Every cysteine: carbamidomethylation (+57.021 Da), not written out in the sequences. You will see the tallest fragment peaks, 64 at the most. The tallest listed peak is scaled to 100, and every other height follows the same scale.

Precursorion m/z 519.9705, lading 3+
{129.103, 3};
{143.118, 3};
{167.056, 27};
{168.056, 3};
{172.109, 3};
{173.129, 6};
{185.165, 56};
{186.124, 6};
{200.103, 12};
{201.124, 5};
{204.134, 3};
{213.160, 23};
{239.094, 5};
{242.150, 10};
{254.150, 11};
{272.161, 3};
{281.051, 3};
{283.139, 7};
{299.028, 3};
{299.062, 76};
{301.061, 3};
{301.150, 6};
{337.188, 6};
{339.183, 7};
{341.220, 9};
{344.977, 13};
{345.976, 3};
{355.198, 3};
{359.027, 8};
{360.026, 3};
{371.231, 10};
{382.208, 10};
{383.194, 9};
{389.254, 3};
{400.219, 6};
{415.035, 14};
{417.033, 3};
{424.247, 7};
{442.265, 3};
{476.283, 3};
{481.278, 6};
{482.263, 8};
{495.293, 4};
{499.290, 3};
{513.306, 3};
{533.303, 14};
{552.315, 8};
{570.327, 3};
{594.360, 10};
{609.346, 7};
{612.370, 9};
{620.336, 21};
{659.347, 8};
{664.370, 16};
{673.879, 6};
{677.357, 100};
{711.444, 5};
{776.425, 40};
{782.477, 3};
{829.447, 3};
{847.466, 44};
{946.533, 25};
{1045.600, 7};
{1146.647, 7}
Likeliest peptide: VLQATVVAVGSGSKGKG
How sure: 0.99
PTMs: none
Chemical formula: C67H120N20O22
Calculated monoisotopic mass: 1556.8886 Da
Mass error: +0.7 ppm
Backbone bonds with an ion: 13 of 16
From protein: 10 kDa heat shock protein, mitochondrial (HSPE1, P61604)
Location: 41-57
Taxon: Homo sapiens
Annotation: 204.134 = y2 | 389.254 = y4 | 476.283 = y5 | 533.303 = y6 | 620.336 = y7 | 677.357 = y8 | 339.183 = y8²⁺ | 776.425 = y9 | 847.466 = y10 | 946.533 = y11 | 1045.600 = y12 | 1146.647 = y13 | 609.346 = y14²⁺ | 213.160 = b2 | 341.220 = b3 | 513.306 = b5 | 612.370 = b6 | 711.444 = b7 | 782.477 = b8 | 186.124 = y2-H2O | 659.347 = y8-H2O | 829.447 = y10-H2O | 664.370 = y15-H2O²⁺ | 495.293 = b5-H2O | 594.360 = b6-H2O | 185.165 = a2 | 172.109 = internal QA-CO | 173.129 = internal TV-CO | 200.103 = internal QA | 201.124 = internal TV | 242.150 = internal LQ | 254.150 = internal ATV-H2O | 272.161 = internal ATV | 283.139 = internal QAT-H2O | 301.150 = internal QAT | 371.231 = internal ATVV | 400.219 = internal QATV

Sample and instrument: Sample from Homo sapiens. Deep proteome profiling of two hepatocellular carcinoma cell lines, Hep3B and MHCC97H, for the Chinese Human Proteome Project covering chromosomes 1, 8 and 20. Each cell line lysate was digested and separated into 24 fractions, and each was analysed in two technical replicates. Conditions of this sample: run type: fraction series; strain: Hep3B; material: cells; health: hepatocellular carcinoma; method: Q Exactive, data-dependent LC-MS/MS; fraction: fraction 12. The fragments were produced by HCD.